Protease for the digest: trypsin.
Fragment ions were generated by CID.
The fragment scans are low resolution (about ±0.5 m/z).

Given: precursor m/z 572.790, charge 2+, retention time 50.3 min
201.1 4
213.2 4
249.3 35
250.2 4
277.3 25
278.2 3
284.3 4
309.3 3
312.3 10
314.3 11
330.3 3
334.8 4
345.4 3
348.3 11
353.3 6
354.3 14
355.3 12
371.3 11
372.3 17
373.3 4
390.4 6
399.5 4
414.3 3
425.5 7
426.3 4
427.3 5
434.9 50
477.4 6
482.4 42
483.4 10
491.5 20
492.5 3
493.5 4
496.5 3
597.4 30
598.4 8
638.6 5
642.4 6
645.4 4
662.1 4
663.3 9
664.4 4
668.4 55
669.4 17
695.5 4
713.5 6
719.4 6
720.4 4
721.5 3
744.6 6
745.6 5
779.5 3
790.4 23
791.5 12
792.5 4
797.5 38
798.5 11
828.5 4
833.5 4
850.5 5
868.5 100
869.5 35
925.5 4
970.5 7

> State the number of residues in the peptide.
Residue count: 10.

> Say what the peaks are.
868.5 [y8], 668.4 [y6], 434.9 [y8 2+], 482.4 [y4], 797.5 [y7], 249.3 [a2], 869.5 [y8 13C], 597.4 [y5], 277.3 [b2], 491.5 [y9 2+], 669.4 [y6 13C], 798.5 [y7 13C], 348.3 [b3], 483.4 [y4 13C], 312.3 [y2], 663.3 [b6], 598.4 [y5 13C], 970.5 [b9], 477.4 [b4], 850.5 [y8-H2O], 645.4 [b6-H2O], 334.8 [y6 2+], 833.5 [b8], 664.4 [b6 13C], 720.4 [b7], 779.5 [y7-H2O], 330.3 [b3-H2O]

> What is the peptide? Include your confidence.
YLAEADGIHR
Chance of being right: 99%